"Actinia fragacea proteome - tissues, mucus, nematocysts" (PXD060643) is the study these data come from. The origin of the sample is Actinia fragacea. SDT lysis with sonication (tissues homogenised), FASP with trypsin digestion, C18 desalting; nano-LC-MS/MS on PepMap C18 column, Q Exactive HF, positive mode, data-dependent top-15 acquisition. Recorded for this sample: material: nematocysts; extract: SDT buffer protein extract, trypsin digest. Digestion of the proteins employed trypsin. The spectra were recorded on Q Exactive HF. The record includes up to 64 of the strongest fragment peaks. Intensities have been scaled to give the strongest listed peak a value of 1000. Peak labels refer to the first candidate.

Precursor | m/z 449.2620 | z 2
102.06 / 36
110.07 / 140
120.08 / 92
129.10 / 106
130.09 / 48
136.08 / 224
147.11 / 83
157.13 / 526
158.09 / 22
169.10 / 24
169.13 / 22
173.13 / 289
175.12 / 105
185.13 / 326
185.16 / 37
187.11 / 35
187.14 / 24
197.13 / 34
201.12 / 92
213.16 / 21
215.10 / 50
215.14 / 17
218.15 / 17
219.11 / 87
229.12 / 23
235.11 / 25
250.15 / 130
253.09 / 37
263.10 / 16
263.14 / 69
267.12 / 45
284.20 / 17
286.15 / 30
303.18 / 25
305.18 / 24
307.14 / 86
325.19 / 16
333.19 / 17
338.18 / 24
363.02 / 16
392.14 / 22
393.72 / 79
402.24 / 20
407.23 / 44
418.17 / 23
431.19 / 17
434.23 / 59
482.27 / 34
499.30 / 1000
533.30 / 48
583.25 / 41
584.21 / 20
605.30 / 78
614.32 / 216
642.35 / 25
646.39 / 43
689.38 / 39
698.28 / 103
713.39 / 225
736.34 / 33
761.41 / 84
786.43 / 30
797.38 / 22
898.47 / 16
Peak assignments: 175.12 y1+, 303.18 y2+, 402.24 y3+, 499.30 y4+, 250.15 y4++, 614.32 y5+, 713.39 y6+, 185.13 b2+, 284.20 b3+, 158.09 y1-NH3+, 286.15 y2-NH3+, 482.27 y4-NH3+, 157.13 a2+, 169.13 int. PV-CO, 185.16 int. LV-CO, 187.11 int. VD-CO, 197.13 int. PV, 213.16 int. LV, 215.10 int. VD, 325.19 int. PVQ
Leading candidate: ALVDPVQR (prob. 99%)
Molecular formula: C39H68N12O12
Intensity explained: 54%
Cleavages seen: 6 of 7
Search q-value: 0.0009
Stretches of unproven order: A1-L2